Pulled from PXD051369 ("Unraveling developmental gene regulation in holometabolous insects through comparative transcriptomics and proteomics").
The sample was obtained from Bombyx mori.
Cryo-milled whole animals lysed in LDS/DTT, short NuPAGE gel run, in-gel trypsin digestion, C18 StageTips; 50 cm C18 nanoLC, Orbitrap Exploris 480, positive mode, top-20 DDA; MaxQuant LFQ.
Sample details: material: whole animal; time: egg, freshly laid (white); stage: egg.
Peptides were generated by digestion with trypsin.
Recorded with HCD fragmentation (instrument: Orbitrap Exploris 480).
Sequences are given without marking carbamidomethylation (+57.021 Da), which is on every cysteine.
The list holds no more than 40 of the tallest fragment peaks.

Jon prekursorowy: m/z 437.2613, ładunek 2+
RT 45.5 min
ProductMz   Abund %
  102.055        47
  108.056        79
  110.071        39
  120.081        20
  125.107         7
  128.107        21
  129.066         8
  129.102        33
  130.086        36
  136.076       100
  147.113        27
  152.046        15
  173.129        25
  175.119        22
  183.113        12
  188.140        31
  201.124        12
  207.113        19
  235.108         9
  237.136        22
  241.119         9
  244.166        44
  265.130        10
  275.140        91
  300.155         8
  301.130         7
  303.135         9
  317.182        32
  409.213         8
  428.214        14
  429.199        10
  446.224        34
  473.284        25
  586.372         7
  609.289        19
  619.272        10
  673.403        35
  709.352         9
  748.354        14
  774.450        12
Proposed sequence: VTSLGAAVR (99%)
Modifications: none
Explained intensity: 15%
Backbone bonds with an ion: 5 of 8
Species: Bombyx mori
Observed mass: 872.508 Da
Assigned peaks: 173.129 a2, 175.119 y1, 183.113 b2-18, 201.124 b2, 473.284 y5, 586.372 y6, 673.403 y7, 774.450 y8